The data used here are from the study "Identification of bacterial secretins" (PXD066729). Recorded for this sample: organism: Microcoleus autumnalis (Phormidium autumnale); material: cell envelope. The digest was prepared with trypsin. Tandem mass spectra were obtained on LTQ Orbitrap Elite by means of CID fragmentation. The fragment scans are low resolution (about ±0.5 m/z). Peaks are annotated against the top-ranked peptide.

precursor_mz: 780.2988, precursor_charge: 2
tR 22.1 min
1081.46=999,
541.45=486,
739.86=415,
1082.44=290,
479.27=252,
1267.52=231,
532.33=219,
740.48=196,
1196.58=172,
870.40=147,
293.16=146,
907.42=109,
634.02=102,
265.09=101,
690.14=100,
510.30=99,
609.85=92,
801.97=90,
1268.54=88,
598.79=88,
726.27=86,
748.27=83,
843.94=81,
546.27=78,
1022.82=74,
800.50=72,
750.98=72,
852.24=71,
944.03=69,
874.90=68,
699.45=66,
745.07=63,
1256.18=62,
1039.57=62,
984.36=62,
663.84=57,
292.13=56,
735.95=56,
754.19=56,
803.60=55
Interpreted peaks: a2 = 265.09, b2 = 293.16, b4 = 479.27, y9-H2O²⁺ = 532.33, y9²⁺ = 541.45, y10²⁺ = 598.79, y7-H2O = 852.24, y7 = 870.40, y8 = 984.36, y9 = 1081.46, y9+i = 1082.44, y10 = 1196.58, y11 = 1267.52, y11+i = 1268.54
Possible peptides:
- YQ[Deamidated]ADPNTC[Carbamidomethyl]AC[Carbamidomethyl]AC[Carbamidomethyl]K [0.98]
Mods: deamidation on Q2, carbamidomethylation on C8, carbamidomethylation on C10 and carbamidomethylation on C12
Molecular formula: C61H94N18O24S3
Precursor error: -1.3 ppm
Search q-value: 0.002
Order not shown by the fragments: Y1-Q2, T7-K13